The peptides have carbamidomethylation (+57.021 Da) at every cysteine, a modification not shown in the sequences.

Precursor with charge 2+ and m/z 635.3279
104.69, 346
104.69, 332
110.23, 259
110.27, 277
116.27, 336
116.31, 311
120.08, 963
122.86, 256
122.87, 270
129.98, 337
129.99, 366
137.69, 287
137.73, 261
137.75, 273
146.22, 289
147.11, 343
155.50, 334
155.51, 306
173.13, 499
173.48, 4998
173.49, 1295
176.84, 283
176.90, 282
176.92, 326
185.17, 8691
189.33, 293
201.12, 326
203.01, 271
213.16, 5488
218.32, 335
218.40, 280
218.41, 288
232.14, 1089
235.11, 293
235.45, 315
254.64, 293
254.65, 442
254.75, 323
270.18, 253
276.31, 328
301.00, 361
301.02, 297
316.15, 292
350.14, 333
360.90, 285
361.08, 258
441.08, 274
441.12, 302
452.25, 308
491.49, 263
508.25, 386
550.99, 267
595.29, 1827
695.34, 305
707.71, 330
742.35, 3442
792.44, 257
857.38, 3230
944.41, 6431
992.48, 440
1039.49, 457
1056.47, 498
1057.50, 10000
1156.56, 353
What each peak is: 232.14 y2 | 508.25 y4 | 595.29 y5 | 742.35 y6 | 857.38 y7 | 944.41 y8 | 1057.50 y9 | 1156.56 y10 | 213.16 b2 | 1039.49 y9-H2O | 185.17 a2 | 173.13 internal-LS-CO | 201.12 internal-LS | 235.11 internal-FS | 316.15 internal-LSD | 350.14 internal-SDF | 120.08 immonium F
Match: LVLSDFSFEGR
Probability: 99%
Close rivals: none
Modified residues: none; Formula: C58H88N14O18; Calculated mass: 1268.6401 Da; Precursor mass error: +0.9 ppm; Explained intensity: 69%; Cleavages seen: 8 of 10; Organism: Nitratidesulfovibrio vulgaris; Precursor neutral mass: 1268.641 Da; Residues the ladder does not order: F8-E9, G10-R11

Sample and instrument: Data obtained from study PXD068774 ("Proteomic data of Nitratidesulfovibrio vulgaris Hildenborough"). The sample material stems from Nitratidesulfovibrio vulgaris str. Hildenborough. Protein cleavage by trypsin. Spectra were recorded on Orbitrap Fusion using HCD fragmentation.